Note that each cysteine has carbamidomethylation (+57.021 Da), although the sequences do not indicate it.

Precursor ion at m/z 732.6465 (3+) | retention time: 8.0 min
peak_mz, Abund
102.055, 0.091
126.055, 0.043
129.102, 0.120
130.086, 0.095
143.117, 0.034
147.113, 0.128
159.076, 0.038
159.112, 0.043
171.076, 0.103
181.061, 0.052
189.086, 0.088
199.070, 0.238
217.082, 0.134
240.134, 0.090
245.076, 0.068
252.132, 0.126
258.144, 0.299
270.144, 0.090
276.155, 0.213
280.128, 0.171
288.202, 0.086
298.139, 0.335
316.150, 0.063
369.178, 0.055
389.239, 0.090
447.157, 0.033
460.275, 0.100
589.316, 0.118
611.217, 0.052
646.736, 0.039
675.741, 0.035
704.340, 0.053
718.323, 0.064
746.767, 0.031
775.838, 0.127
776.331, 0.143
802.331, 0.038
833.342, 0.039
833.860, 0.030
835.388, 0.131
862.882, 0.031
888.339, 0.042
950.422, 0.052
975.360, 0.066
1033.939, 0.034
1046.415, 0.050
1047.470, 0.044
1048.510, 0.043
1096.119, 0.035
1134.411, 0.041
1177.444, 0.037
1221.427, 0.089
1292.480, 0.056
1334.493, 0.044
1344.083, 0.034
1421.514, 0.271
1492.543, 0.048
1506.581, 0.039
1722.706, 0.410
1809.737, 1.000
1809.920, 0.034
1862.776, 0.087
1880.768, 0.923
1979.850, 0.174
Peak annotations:
147.113	y1 +K
276.155	y2 +E
389.239	y3 +I
460.275	y4 +A
589.316	y5 +E
704.340	y6 +D
835.388	y7 +M
950.422	y8 +D
718.323	y12(2+)
775.838	y13(2+) +D
833.342	y14(2+) +D
1722.706	y15 +G
1809.737	y16 +S
1880.768	y17 +A
1979.850	y18 +V
1033.939	y19(2+) +S
217.082	b2 +ES
316.150	b3 +V
129.102	y1-H2O
130.086	y1-NH3
258.144	y2-H2O
1862.776	y17-H2O
199.070	b2-H2O
298.139	b3-H2O
369.178	b4-H2O
102.055	a1
189.086	a2
159.076	int. AS
245.076	int. ED
Match: ESVASGDDRAEEDMDEAIEK
Certainty: toss-up, 50%
Other possibilities: ESVASGDDRAEEDMDEALEK (toss-up, 50%)
The sequence fits with Ile and with Leu.
Precursor neutral mass: 2194.918 Da

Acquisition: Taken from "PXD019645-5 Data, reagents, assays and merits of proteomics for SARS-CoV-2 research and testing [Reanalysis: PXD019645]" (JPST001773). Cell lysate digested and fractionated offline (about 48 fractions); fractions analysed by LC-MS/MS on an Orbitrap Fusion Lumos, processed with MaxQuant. Enzyme: trypsin. The peptides were measured on Orbitrap Fusion Lumos.